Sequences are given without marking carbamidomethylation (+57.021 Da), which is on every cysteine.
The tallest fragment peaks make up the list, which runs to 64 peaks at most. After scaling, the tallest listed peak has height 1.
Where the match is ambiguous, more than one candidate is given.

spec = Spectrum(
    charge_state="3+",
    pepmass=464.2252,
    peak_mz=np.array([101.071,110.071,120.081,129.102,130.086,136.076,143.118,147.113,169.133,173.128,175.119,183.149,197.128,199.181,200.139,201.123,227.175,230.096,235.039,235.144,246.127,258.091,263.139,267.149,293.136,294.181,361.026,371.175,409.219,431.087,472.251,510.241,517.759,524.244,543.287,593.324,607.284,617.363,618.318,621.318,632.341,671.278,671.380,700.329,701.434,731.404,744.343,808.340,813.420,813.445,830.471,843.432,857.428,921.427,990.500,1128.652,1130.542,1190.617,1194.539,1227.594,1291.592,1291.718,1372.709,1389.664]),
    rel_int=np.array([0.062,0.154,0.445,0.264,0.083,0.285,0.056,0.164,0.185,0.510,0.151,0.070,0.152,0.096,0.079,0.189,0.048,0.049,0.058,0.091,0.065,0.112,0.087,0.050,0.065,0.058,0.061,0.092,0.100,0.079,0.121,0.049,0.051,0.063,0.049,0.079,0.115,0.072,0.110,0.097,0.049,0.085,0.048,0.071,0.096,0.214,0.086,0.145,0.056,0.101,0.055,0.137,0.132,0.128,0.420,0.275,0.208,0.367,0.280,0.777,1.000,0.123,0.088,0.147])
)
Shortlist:
* VPCILHM[+15.9949]DSFR (high, 99%)
PTMs: oxidation on M7; Molecular formula: C60H95N17O17S2; Calculated mass: 1389.6533 Da; Mass error: +0.3 ppm; Intensity explained: 45%; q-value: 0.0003; Measured neutral mass: 1389.654 Da; Stretches of unproven order: S9-F10
What each peak is: immonium H at 110.071, immonium F at 120.081, a2 at 169.133, y1 at 175.119, b2 at 197.128, internal PCI at 371.175, y3 at 409.219, y8^2 at 517.759, y4 at 524.244, y5-CH4SO at 607.284, internal PCILH at 621.318, y5 at 671.278, y6-CH4SO at 744.343, y6 at 808.340, y7-CH4SO at 857.428, y7 at 921.427, y9-CH4SO at 1130.542, y9 at 1194.539, y10-CH4SO at 1227.594, y10 at 1291.592

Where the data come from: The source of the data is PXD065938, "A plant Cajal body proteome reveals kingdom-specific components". Taxon: Nicotiana benthamiana. Protein digestion was performed with trypsin. The software merged each recognised isotope cluster into one peak at charge 1.